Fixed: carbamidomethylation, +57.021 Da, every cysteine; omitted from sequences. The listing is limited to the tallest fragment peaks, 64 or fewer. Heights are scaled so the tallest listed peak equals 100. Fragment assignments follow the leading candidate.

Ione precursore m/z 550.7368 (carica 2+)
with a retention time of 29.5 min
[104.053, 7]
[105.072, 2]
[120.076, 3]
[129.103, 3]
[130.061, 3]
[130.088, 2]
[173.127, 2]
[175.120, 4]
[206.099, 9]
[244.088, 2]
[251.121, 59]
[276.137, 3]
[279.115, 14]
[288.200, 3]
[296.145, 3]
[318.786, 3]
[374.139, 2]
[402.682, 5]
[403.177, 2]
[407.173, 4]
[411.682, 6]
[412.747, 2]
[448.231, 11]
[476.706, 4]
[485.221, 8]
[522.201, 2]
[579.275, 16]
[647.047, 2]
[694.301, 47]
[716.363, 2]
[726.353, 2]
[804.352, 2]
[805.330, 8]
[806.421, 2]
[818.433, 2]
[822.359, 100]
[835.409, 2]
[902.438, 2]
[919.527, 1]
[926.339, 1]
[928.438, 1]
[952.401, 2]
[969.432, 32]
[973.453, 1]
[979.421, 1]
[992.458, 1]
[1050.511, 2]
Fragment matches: y1 +R at 175.120; y2 +L at 288.200; y3 +C at 448.231; y4 +M at 579.275; y5 +D at 694.301; y6 +Q at 822.359; y6++ at 411.682; y7 +F at 969.432; y7++ at 485.221; b2 +MF at 279.115; b3 +Q at 407.173; b4 +D at 522.201; y6-H2O at 804.352; y6-NH3 at 805.330; y6-H2O++ at 402.682; y6-NH3++ at 403.177; y7-NH3 at 952.401; y7-NH3++ at 476.706; a2 at 251.121; immonium M at 104.053
Sequences that fit:
- MFQDMCLR: 99%
Mods: only the fixed ones; Molecular formula: C45H73N13O13S3; Monoisotopic mass: 1099.4613 Da; Error: -2.0 ppm; Share of listed intensity explained: 85%; Bond coverage: 7 of 7; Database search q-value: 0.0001; Organism: Actinidia chinensis; Precursor neutral mass: 1099.459 Da

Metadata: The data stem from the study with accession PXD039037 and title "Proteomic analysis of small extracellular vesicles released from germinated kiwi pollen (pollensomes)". Species of origin: Actinidia chinensis. Recorded for this sample: material: extracellular vesicles from pollen; treatment: germinated pollen; medium: germination medium (10% sucrose, boric acid, calcium nitrate). Proteolytic enzyme: trypsin. Note that the instrument was TripleTOF 6600.